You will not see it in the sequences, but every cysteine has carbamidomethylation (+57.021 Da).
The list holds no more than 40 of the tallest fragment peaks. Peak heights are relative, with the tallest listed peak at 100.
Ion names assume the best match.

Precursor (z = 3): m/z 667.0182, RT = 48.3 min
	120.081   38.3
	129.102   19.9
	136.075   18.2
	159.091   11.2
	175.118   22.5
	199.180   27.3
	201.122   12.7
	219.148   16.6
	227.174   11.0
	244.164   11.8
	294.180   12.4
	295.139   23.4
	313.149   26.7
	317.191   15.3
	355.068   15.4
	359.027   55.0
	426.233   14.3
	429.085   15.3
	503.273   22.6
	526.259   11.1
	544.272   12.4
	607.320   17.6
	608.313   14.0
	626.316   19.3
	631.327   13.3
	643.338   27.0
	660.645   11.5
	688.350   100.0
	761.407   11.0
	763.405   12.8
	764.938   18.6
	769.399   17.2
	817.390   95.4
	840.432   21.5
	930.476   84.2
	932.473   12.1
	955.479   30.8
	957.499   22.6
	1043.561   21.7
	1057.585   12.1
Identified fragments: 175.118 is y1 +R; 317.191 is y3 +AA; 503.273 is y4 +W; 631.327 is y5 +Q; 688.350 is y6 +G; 817.390 is y7 +E; 930.476 is y8 +L; 1043.561 is y9 +I; 763.405 is y14²⁺; 544.272 is b6; 643.338 is b7 +V; 955.479 is b10 +PSQ; 526.259 is b6-H2O; 626.316 is b7-NH3; 199.180 is internal IL-CO; 227.174 is internal IL; 295.139 is internal PSQ-H2O; 313.149 is internal PSQ; 426.233 is internal PSQI; 159.091 is imm W
Candidates, best first:
- STGLNAVPSQILEGQWAAR at M+1, 0.90
Modified residues: none; Molecular formula: C87H140N26O28; Theoretical neutral mass: 1997.0330 Da; Bonds covered: 11 of 18; Species: Homo sapiens; Precursor neutral mass: 1998.033 Da (M+1 peak)

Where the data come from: This one is from Homo sapiens. The digestion used trypsin. Fragmentation was done with HCD.